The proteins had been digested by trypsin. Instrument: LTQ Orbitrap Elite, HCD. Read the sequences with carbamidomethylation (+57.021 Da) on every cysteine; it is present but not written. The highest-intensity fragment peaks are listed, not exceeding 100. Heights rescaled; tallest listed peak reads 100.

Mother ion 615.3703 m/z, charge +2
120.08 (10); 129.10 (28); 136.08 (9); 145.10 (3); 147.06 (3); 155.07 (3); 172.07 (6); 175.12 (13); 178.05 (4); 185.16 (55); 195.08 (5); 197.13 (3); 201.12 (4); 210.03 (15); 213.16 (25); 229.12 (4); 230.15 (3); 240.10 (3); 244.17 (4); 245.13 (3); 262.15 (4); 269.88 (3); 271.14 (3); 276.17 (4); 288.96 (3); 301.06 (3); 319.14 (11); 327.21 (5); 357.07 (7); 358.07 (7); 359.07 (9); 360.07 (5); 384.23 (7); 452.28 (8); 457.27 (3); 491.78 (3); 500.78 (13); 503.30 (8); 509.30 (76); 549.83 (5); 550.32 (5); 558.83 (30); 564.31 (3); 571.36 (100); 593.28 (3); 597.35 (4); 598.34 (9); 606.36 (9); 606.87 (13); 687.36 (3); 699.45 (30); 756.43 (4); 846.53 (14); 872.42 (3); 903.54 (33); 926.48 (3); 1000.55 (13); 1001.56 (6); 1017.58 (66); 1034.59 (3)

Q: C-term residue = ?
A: R, that is, arginine.

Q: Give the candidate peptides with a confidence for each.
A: LVNGFKPLVSR
Estimated confidence: 0.99
Runners-up: none

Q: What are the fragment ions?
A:
mz,ion
571.36,y5
509.30,y9++
1017.58,y9
185.16,a2
903.54,y8
558.83,y10++
699.45,y6
213.16,b2
846.53,y7
175.12,y1
500.78,y9-NH3++
1000.55,y9-NH3
606.87,precursor-H2O++ isotope
319.14,int NGF
120.08,immonium F
606.36,precursor-H2O++
452.28,y8++
384.23,b4
172.07,int NG
549.83,y10-H2O++
550.32,y10-NH3++
327.21,b3
262.15,y2
276.17,int FK
245.13,y2-NH3
457.27,y4-NH3
271.14,int VNG